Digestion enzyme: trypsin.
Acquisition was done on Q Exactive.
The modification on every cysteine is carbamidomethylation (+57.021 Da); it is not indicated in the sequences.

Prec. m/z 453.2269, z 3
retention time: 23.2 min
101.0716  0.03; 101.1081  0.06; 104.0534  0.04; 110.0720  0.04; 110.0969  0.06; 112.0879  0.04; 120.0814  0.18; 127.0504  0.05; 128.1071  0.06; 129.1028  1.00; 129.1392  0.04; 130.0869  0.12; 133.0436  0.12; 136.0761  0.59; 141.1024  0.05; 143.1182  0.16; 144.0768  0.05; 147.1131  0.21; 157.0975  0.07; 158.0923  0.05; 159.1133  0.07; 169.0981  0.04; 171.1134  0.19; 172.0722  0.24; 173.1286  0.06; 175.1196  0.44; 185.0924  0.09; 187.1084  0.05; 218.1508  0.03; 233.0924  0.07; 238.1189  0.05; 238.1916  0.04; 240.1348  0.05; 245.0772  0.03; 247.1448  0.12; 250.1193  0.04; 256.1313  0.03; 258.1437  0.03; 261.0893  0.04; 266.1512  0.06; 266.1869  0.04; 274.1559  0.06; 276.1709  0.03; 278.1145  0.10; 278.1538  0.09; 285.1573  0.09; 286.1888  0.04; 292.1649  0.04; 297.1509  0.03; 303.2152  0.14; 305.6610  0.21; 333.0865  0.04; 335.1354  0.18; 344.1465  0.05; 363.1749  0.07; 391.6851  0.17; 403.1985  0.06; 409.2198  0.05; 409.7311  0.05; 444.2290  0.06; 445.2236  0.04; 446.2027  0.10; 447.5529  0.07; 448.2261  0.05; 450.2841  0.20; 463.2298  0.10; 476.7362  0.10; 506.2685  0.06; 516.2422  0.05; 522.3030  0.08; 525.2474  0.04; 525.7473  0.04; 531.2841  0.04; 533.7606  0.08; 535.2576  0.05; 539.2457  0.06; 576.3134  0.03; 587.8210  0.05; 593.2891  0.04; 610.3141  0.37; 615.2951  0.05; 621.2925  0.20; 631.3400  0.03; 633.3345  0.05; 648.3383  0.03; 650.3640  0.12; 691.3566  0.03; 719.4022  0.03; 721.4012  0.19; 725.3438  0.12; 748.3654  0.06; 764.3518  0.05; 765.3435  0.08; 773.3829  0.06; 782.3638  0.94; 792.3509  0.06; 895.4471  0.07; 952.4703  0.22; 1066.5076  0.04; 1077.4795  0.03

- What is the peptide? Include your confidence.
  KYNGIGDCFKR
Reliability: 0.99
Alternatives: nothing close

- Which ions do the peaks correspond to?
  a1: 101.11
immonium R-NH3: 112.09
immonium F: 120.08
immonium C(cam): 133.04
immonium Y: 136.08
int(GI-CO): 143.12
int(NG-CO): 144.08
y1-NH3: 158.09
int(GI): 171.11
int(NG): 172.07
y1: 175.12
int(YN-CO): 250.12
b2-H2O: 274.16
int(FK): 276.17
int(YN): 278.11
int(NGI): 285.16
y2-NH3: 286.19
b2: 292.16
y4-NH3^2+: 297.15
y2: 303.22
y4^2+: 305.66
int(GDC): 333.09
int(YNG): 335.14
y5^2+: 363.17
y6^2+: 391.69
b4-H2O: 445.22
b4-NH3: 446.20
p-NH3^3+: 447.55
y7^2+: 448.23
y3: 450.28
b4: 463.23
y8^2+: 476.74
y9-NH3^2+: 525.25
y9-NH3^2+ iso1: 525.75
y9^2+: 533.76
b5: 576.31
y4-NH3: 593.29
y4: 610.31
y10^2+: 615.30
b6: 633.33
y5: 725.34
b7: 748.37
y6-H2O: 764.35
y6-NH3: 765.34
y6: 782.36
y7: 895.45
y8: 952.47
y9: 1066.51

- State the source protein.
  ADP/ATP translocase (FUG_LOCUS355984, A0A2H3FKN8, Gibberella zeae), residues 58 to 68.

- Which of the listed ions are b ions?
  b2, b4, b5, b6 and b7.

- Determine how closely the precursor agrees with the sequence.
  Error in ppm: -1.5 (calculated m/z 453.2276).